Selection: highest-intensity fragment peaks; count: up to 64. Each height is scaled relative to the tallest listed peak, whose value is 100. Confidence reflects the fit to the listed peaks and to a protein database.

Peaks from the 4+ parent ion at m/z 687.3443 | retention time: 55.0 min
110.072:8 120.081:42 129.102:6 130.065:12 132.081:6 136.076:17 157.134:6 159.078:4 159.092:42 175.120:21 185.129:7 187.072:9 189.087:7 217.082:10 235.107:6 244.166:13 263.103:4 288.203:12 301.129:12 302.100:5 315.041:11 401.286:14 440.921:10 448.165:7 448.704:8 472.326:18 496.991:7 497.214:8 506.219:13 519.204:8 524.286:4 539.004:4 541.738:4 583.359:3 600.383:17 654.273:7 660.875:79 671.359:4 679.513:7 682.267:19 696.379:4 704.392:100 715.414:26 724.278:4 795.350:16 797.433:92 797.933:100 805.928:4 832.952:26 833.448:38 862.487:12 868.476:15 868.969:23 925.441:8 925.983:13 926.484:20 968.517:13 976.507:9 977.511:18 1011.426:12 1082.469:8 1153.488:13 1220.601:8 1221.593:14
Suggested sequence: YHM(ox)AYLTDAAWSPVRPTVFFTTR
Chance of being right: 0.99
Other possibilities: none
PTMs: oxidation on M3; Monoisotopic mass: 2745.3373 Da; Precursor error: +3.9 ppm; Intensity explained: 74%; Cleavages seen: 15 of 22; Measured neutral mass: 2745.348 Da
Fragment ions:
110.072 8 Imm-H
120.081 42 Imm-F
129.102 6 unknown
130.065 12 unknown
132.081 6 unknown
136.076 17 Imm-Y
157.134 6 unknown
159.078 4 DA-CO internal
159.092 42 Imm-W
175.120 21 y1
185.129 7 unknown
187.072 9 DA internal
189.087 7 TD-CO internal
217.082 10 TD internal
235.107 6 AY internal
244.166 13 unknown
263.103 4 unknown
288.203 12 unknown
301.129 12 b2
302.100 5 unknown
315.041 11 unknown
401.286 14 unknown
440.921 10 y11(3+)
448.165 7 b3
448.704 8 b7(2+)
472.326 18 unknown
496.991 7 unknown
497.214 8 b8-H2O(2+)
506.219 13 b8(2+)
519.204 8 b4
524.286 4 y4
539.004 4 unknown
541.738 4 b9(2+)
583.359 3 unknown
600.383 17 unknown
654.273 7 a5
660.875 79 y11(2+)
671.359 4 y5
679.513 7 unknown
682.267 19 b5
696.379 4 unknown
704.392 100 y12(2+)
715.414 26 unknown
724.278 4 unknown
795.350 16 b6
797.433 92 y13(2+)
797.933 100 y13(2+) iso1
805.928 4 unknown
832.952 26 y14(2+)
833.448 38 y14(2+) iso1
862.487 12 unknown
868.476 15 y15(2+)
868.969 23 unknown
925.441 8 unknown
925.983 13 y16(2+)
926.484 20 y16(2+) iso1
968.517 13 y8
976.507 9 y17(2+)
977.511 18 unknown
1011.426 12 b8
1082.469 8 b9
1153.488 13 unknown
1220.601 8 unknown
1221.593 14 unknown

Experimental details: The biological source of the sample is Homo sapiens. Protease for the digest: trypsin. Fragmented using HCD.